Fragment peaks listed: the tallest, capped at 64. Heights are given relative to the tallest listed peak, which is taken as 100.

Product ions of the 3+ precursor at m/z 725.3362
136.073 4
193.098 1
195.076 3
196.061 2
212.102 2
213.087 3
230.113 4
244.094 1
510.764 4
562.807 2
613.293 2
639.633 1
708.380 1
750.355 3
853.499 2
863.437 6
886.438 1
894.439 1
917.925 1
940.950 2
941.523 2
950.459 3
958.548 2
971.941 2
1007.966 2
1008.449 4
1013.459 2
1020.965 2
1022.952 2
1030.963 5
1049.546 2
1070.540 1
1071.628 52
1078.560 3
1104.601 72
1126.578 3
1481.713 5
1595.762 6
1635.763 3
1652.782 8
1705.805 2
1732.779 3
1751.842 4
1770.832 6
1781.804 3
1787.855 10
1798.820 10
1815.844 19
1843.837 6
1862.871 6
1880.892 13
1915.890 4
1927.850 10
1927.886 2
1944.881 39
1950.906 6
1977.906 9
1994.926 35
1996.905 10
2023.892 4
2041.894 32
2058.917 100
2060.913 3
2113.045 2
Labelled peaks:
m/z 212.102: y2-H2O
m/z 213.087: y2-NH3
m/z 230.113: y2
m/z 244.094: internal EN
m/z 613.293: b5
m/z 750.355: b6
m/z 863.437: b7
m/z 950.459: b8
m/z 1020.965: b17-H2O++
m/z 1078.560: b9
m/z 1481.713: b12
m/z 1595.762: b13
m/z 1635.763: b14-NH3
m/z 1652.782: b14
m/z 1751.842: b15-CH4SO
m/z 1787.855: a15
m/z 1798.820: b15-NH3
m/z 1815.844: b15
m/z 1880.892: b16-CH4SO
m/z 1927.850: b16-NH3
m/z 1944.881: b16
m/z 1994.926: b17-CH4SO
m/z 2041.894: b17-NH3
m/z 2058.917: b17
Assignment: TPEERHLSKM[Oxidation]QQNGYENP (near certain)
Modifications: oxidation on M10
Calculated monoisotopic mass: 2172.9858 Da
Mass error: +0.4 ppm
Intensity explained: 57%
Cleavages seen: 11 of 17
Observed mass: 2172.987 Da

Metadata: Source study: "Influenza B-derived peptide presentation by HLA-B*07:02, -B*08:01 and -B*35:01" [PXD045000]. Material from Homo sapiens was analysed. Sample details: strain: C1R.B*07:02; material: B-lymphoblastoid cells; genotype: transfected with HLA-B*07:02; treatment: uninfected; extract: HLA class I peptides immunopurified with W6/32 antibody; fraction: pool 9. Peptides analyzed as is, no protease digest. Instrument | Q Exactive.